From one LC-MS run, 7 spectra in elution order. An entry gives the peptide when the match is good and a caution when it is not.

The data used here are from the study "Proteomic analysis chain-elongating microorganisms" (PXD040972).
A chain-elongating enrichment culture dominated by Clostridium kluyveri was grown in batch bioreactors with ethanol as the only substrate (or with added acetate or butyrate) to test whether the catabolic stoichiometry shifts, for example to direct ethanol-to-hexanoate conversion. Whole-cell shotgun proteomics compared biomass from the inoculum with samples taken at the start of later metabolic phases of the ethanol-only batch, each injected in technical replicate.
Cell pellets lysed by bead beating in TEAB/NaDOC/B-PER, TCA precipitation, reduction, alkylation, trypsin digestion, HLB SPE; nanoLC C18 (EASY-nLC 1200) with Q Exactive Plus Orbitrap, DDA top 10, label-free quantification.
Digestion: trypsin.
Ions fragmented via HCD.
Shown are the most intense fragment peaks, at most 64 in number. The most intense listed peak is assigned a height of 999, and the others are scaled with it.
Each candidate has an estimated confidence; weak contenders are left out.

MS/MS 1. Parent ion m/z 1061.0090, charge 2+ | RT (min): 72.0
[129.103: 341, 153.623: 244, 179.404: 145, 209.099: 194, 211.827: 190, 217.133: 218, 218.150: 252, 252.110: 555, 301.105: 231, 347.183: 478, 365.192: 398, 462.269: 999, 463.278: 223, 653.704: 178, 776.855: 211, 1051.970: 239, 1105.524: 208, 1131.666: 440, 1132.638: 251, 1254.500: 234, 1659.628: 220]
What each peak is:
- y4, 462.269
- b2, 252.110
- b3-H2O, 347.183
- b3, 365.192
- y1-H2O, 129.103
- y2, 218.150
- y10-NH3, 1105.524
Leading candidate: HNIISNASC(cam)TTNC(cam)LAPFAK via the M+2 peak - 60%
Observed mass: 2120.003 Da (M+2 peak)

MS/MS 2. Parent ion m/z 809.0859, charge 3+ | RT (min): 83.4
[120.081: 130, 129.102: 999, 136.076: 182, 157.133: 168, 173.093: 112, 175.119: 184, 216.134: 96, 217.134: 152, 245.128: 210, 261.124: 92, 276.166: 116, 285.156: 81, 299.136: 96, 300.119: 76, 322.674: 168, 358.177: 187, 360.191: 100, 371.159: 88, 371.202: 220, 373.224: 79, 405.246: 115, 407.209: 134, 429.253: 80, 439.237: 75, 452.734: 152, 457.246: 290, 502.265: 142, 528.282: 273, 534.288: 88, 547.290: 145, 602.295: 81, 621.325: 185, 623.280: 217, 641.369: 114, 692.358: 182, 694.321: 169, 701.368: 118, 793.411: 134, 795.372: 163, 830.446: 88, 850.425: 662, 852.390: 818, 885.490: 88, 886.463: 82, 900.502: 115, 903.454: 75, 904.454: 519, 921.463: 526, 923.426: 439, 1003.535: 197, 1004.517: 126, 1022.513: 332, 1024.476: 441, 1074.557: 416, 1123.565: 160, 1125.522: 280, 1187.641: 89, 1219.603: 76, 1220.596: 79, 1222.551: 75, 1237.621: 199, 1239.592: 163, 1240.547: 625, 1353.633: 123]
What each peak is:
- y8, 852.390
- y12, 1240.547
- y10, 1024.476
- y9, 923.426
- y11, 1125.522
- y5, 623.280
- y1, 175.119
- Imm-Y, 136.076
- y6, 694.321
- y7, 795.372
- y3, 407.209
- y2, 276.166
- b2, 173.093
- internal PLMP, 439.237
Leading candidate: ATKPLMPYLAVN(deam)TTAGTASEMTR - 50%; alternatively ATKPLMPYLAVNTTAGTASEMTR via the M+1 peak - 40%
Deamidation and a 13C precursor both add about 1 Da.
Observed mass: 2424.236 Da

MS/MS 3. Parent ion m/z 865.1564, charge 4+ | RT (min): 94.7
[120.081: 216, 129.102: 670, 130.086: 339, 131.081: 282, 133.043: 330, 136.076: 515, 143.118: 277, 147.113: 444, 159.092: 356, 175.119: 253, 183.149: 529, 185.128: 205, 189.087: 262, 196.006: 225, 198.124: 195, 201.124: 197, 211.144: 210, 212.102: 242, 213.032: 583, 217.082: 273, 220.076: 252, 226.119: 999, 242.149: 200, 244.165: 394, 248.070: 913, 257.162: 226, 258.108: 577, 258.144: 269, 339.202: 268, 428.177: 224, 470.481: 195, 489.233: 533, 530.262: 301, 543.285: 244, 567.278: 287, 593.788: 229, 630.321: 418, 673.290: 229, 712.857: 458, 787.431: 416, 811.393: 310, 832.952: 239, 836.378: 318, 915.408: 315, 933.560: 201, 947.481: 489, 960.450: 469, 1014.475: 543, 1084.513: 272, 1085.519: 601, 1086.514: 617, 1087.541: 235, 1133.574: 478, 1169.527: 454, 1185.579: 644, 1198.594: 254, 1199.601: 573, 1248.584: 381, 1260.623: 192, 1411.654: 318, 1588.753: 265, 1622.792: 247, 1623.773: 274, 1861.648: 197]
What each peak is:
- b2, 248.070
- y1-H2O, 129.102
- b20-H2O(2+), 1014.475
- internal PIYD, 489.233
- Imm-Y, 136.076
- y8, 947.481
- y9, 1133.574
- y1, 147.113
- y10, 1248.584
- Imm-W, 159.092
- y1-NH3, 130.086
- Imm-C(cam), 133.043
- y11, 1411.654
- y13(2+), 811.393
- y9(2+), 567.278
- y2-NH3, 258.144
- a2, 220.076
- y2-H2O, 257.162
Leading candidate: SC(cam)TSSSTILSAHTSLC(cam)AAPIYDWGTEEQKQK via the M+1 peak - 60%
Observed mass: 3456.596 Da (M+1 peak)

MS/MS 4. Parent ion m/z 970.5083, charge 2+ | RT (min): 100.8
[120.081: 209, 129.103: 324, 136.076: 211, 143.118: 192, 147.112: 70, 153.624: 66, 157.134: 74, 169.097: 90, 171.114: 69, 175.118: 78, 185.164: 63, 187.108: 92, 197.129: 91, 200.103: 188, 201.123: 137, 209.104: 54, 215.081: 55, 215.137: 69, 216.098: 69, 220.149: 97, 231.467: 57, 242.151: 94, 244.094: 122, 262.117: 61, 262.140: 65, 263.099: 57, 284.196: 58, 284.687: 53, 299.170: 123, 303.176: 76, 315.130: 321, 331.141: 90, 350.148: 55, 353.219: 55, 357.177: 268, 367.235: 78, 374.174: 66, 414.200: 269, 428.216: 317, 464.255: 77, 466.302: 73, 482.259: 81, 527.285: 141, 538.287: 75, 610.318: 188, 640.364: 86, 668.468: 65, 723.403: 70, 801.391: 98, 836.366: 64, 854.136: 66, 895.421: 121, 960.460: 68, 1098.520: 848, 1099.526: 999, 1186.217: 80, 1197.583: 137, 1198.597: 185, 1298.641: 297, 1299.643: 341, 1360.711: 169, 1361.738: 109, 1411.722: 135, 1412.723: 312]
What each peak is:
- y9 iso1, 1099.526
- y9, 1098.520
- y11 iso1, 1299.643
- internal DQA, 315.130
- b4, 428.216
- y12 iso1, 1412.723
- y11, 1298.641
- internal DQAV, 414.200
- b3, 357.177
- Imm-Y, 136.076
- Imm-F, 120.081
- y10 iso1, 1198.597
- b5, 527.285
- y10, 1197.583
- a2, 201.123
- y12, 1411.722
- internal QAV, 299.170
- b6, 640.364
- y1, 175.118
- y2, 303.176
- b7-H2O, 723.403
- internal AVI, 284.196
Leading candidate: IDQAVITVPAYFTSEQR via the M+2 peak - 99%
Mods: none
Chemical formula: C87H136N22O28
Bond coverage: 8 of 16
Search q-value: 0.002
Observed mass: 1939.002 Da (M+2 peak)
Order not fixed by the main ion series: I1-Q3, P9-E15

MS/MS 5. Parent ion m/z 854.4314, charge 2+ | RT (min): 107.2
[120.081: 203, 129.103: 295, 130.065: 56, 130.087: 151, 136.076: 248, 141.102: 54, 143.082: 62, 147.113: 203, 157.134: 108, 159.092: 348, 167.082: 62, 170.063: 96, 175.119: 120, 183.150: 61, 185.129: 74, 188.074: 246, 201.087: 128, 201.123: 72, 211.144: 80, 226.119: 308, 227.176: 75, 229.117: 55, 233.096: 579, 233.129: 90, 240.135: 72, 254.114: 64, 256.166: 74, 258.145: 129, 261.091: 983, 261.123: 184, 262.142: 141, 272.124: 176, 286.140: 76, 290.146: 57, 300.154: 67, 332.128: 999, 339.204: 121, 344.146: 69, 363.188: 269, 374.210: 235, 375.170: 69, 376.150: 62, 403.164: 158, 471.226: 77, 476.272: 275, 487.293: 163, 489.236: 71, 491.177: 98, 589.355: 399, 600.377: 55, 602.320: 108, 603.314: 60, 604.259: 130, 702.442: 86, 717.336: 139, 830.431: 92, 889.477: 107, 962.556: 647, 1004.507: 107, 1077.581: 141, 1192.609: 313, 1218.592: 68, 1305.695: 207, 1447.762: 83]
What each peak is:
- b3, 332.128
- b2, 261.091
- y8, 962.556
- a2, 233.096
- y5, 589.355
- y10, 1192.609
- y1-H2O, 129.103
- y4, 476.272
- y3, 363.188
- Imm-Y, 136.076
- internal PYI, 374.210
- y11, 1305.695
- y1, 147.113
- internal PY, 261.123
- internal EAA, 272.124
- internal PYIL, 487.293
- b4, 403.164
- y1-NH3, 130.087
- y9, 1077.581
- y2, 262.142
- internal EA, 201.087
- internal AL-CO, 157.134
- internal DDPY, 491.177
- internal PY-CO, 233.129
- y6, 702.442
- y13, 1447.762
- internal IL, 227.176
- internal AL, 185.129
- internal AAL, 256.166
- internal LD-CO, 201.123
- internal DPYI, 489.236
- internal LDD, 344.146
- a4, 375.170
- internal ALD, 300.154
- internal EAA-H2O, 254.114
- internal AA, 143.082
- internal DPY, 376.150
- internal LD, 229.117
- internal PYILI, 600.377
Leading candidate: MEAALDDPYILITDK - 75%
Observed mass: 1706.848 Da

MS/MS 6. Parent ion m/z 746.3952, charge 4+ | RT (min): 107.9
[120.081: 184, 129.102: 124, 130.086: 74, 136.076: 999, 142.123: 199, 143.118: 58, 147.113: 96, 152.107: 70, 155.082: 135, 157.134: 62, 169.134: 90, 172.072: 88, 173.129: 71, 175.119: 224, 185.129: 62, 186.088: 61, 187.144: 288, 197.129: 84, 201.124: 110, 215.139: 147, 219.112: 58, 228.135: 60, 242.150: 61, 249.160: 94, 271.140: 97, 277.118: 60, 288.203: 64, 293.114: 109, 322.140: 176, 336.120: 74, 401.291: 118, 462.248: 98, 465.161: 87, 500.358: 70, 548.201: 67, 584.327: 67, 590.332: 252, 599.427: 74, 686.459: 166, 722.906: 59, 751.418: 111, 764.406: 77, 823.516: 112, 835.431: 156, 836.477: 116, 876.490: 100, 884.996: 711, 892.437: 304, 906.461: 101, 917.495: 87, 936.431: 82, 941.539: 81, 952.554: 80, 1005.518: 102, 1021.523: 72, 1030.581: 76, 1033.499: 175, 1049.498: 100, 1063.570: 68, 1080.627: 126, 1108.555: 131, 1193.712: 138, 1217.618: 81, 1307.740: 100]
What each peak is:
- Imm-Y, 136.076
- y16(2+), 884.996
- a2, 187.144
- y16(3+), 590.332
- y1, 175.119
- internal SAY, 322.140
- y6, 686.459
- b2, 215.139
- y10, 1193.712
- internal PG, 155.082
- y9, 1080.627
- y3, 401.291
- y15(2+), 836.477
- y7, 823.516
- y13(2+), 751.418
- internal YE, 293.114
- y11, 1307.740
- y16-NH3(2+), 876.490
- internal PGIGH, 462.248
- internal N(deam)GYE, 465.161
- b2-H2O, 197.129
- b9, 936.431
- y17(2+), 941.539
- y8, 952.554
- y5, 599.427
- internal N(deam)GY, 336.120
- y4, 500.358
- y2, 288.203
- internal LQ, 242.150
- internal NL, 228.135
- y12(2+), 722.906
Leading candidate: LTN(deam)GYEVSAYIPGIGHNLQEHSVVLIR via the M+2 peak - 90%
Mods: deamidation on N3
Chemical formula: C134H210N36O41
Bond coverage: 18 of 26
Observed mass: 2981.552 Da (M+2 peak)
Order not fixed by the main ion series: L1-T2, N3-A9, G13-I14

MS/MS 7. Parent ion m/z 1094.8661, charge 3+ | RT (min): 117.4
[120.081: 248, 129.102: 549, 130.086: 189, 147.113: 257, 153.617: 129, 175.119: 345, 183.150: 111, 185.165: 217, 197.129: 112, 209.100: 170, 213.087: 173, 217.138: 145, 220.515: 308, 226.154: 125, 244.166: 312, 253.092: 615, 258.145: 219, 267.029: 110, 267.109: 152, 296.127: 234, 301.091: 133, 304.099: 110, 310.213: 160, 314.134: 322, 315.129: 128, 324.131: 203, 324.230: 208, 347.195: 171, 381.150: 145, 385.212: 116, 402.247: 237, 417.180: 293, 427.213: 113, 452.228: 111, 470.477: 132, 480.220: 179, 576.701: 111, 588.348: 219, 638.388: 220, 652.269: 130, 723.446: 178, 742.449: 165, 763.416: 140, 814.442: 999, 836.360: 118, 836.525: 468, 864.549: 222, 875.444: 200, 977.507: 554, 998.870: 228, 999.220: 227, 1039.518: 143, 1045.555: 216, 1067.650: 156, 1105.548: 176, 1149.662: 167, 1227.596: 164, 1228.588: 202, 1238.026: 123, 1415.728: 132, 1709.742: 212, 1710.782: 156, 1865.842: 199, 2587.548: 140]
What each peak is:
- y7, 814.442
- y8, 977.507
- b8, 836.525
- y1, 175.119
- internal PTD, 314.134
- Imm-F, 120.081
- y3, 402.247
- internal PTD-H2O, 296.127
- y5, 588.348
- b16-NH3(2+), 875.444
- b7, 723.446
- b11, 1149.662
- internal PVL, 310.213
Leading candidate: KGPVLIDIPTDIMEEDM(ox)DFQYPESVNIR via the M+2 peak - 50%; alternatively KGPVLIDIPTDIM(ox)EEDMDFQYPESVNIR via the M+2 peak - 40%
The doubt is over which residue is modified.
Observed mass: 3281.576 Da (M+2 peak)